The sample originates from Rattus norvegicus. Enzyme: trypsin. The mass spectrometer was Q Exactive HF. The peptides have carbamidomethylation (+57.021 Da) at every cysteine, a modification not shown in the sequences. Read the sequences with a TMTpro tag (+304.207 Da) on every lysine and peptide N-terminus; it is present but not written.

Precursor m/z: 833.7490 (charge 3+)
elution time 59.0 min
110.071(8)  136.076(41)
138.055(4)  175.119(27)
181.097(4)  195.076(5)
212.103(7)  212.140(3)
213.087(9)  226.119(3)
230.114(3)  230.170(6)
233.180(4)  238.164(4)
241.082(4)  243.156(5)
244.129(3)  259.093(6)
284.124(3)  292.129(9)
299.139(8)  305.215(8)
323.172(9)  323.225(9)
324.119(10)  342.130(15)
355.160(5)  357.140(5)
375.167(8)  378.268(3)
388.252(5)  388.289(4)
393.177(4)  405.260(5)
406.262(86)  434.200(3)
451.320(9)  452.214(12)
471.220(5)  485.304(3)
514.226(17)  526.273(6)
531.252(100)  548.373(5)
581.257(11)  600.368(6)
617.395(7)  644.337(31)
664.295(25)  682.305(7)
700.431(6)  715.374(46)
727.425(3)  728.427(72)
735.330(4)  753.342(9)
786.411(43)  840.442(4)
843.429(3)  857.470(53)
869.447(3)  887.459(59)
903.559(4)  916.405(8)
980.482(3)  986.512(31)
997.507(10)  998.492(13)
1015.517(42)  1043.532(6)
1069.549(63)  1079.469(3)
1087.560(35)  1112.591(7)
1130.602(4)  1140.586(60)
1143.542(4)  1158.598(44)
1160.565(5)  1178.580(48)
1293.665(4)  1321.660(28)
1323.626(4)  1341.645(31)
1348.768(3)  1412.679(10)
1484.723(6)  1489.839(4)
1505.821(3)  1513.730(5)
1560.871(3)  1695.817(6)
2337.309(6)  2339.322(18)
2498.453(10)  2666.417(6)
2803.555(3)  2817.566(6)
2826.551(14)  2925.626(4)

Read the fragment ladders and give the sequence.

Charge 3+ and m/z 833.7490 put the neutral mass of the precursor at 2498.225 Da.

In the y series, reading runs from the C-terminus and begins at water plus a proton (19.018):
y1 175.119: +156.101 = R
y? 434.200: +259.081 = a gap that may be C(+57.02) + V, or M + Q (this step gives no order)
y? 531.252: +97.052 = P
y? 644.337: +113.085 = L/I
y? 715.374: +71.037 = A
y? 786.411: +71.037 = A
y? 887.459: +101.048 = T
y? 1015.517: +128.058 = Q
y? 1178.580: +163.063 = Y
y? 1341.645: +163.065 = Y
y? 1412.679: +71.034 = A
y? 1513.730: +101.051 = T
Going from the last y ion to the whole peptide (MH+): 985.50 = unidentified residues

Beginning at a proton (1.007), read the b ions from the N-terminus:
b1 406.262: +405.255 = T with the terminal +304.21
b3 600.368: +194.106 = tentatively P + P
b4 728.427: +128.059 = Q
b5 857.470: +129.043 = E
b6 986.512: +129.042 = E
b7 1087.560: +101.048 = T
b8 1158.598: +71.038 = A
b9 1321.660: +163.062 = Y
b10 1484.723: +163.063 = Y

These singly charged ions give only part of the sequence: T[194.106]QEETAYYQTAALP[259.081]R. Any L could be I.

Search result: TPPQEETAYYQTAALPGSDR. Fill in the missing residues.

194.106 = PP (calculated 194.106)
259.081 = GSD (calculated 259.080)
Peptide mass: 2498.225 Da (calculated).

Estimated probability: 0.99
Fragment annotation: 531.252 (y_5), 406.262 (b_1), 728.427 (b_4), 1069.549 (b_7-18), 1140.586 (b_8-18), 887.459 (y_9), 857.470 (b_5), 1178.580 (y_11), 715.374 (y_7), 1158.598 (b_8), 786.411 (y_8), 1015.517 (y_10), 136.076 (imm(Y)), 1087.560 (b_7), 1341.645 (y_12), 986.512 (b_6), 644.337 (y_6), 1321.660 (b_9), 175.119 (y_1), 514.226 (y_5-17), 998.492 (y_10-17), 452.214 (internal PPQE), 581.257 (internal PPQEE), 997.507 (y_10-18), 1412.679 (y_13), 323.172 (internal PPQ), 292.129 (internal YQ), 305.215 (tag ion), 375.167 (internal YQT-18), 682.305 (internal PPQEET), 212.103 (internal QT-18), 1484.723 (b_10), 600.368 (b_3), 700.431 (a_4), 1695.817 (b_12-18), 259.093 (internal EE), 357.140 (internal PGSD), 355.160 (internal PQE), 1160.565 (y_11-18), 1513.730 (y_14), 1323.626 (y_12-18), 840.442 (b_5-17), 241.082 (internal EE-18), 393.177 (internal YQT), 1293.665 (a_9), 1130.602 (a_8), 230.114 (internal QT), 869.447 (y_9-18), 434.200 (y_4), 485.304 (b_2-18), 244.129 (internal TAA), 226.119 (internal PQ), 378.268 (a_1)